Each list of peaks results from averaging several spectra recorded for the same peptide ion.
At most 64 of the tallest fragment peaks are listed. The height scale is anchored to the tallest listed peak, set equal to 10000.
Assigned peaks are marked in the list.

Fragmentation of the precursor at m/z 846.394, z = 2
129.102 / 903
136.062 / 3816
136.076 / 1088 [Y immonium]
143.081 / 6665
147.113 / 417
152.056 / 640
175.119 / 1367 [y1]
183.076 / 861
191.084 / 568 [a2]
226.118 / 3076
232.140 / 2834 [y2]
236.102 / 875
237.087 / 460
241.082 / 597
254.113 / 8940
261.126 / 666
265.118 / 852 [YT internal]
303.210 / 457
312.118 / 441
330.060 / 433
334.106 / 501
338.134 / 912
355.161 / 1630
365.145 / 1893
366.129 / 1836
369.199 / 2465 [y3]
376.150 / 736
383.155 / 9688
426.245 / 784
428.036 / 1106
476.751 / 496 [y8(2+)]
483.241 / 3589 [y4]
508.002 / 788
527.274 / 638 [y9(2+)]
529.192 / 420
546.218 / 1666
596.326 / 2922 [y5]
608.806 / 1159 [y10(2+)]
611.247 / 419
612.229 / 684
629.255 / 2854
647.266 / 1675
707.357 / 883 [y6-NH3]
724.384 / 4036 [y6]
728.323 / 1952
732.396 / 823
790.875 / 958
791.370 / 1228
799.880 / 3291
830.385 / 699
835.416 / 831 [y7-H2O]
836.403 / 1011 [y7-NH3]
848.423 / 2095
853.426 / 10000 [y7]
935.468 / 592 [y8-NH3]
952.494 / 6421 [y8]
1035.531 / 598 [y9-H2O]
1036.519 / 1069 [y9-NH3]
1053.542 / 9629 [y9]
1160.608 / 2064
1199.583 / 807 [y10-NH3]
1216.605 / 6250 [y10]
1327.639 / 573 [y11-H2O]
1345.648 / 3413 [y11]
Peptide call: M[Oxidation]AQEYTVEQLNHGR (99%)
Modified residues: oxidation on M1
Chemical formula: C70H110N22O25S
Intensity explained: 48%
From protein: Protein translocase subunit SecF (secF, P0AG93)
Taxon: Escherichia coli

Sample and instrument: Organism: Escherichia coli. Fragmentation: HCD.